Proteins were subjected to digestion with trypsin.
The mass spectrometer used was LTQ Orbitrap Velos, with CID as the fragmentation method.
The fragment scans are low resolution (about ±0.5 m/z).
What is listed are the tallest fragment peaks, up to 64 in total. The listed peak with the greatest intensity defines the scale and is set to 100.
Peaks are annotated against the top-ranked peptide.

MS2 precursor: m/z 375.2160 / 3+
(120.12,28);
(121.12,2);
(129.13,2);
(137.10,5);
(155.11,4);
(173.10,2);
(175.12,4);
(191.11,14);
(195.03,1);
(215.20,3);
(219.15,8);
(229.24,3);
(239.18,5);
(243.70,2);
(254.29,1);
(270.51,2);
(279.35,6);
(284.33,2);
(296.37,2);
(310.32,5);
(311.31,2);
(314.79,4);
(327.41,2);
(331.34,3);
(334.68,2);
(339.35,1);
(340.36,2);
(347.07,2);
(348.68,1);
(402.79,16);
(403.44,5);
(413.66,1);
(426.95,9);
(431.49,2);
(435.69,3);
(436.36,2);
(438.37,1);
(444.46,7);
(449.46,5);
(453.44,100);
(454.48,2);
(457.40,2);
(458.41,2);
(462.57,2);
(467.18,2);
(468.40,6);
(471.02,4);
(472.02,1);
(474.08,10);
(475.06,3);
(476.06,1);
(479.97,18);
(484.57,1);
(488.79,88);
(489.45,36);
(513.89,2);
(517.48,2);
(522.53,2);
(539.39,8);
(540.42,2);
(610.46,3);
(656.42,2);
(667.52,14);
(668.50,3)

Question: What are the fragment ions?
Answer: 155.11 (y1 +K(+8)); 468.40 (y4 +LTV); 539.39 (y5 +A); 610.46 (y6 +A); 667.52 (y7 +G); 402.79 (y8 2+ +H); 453.44 (y9 2+ +T); 488.79 (y10 2+ +A); 219.15 (b2 +FA); 457.40 (b4 +TH); 229.24 (b4 2+); 137.10 (y1-H2O); 479.97 (y10-H2O 2+); 426.95 (b9-H2O 2+); 191.11 (a2); 120.12 (immonium F); 540.42 (y5 13C); 668.50 (y7 13C)

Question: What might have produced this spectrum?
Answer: FATHGAALTVK(+8)
Confidence: high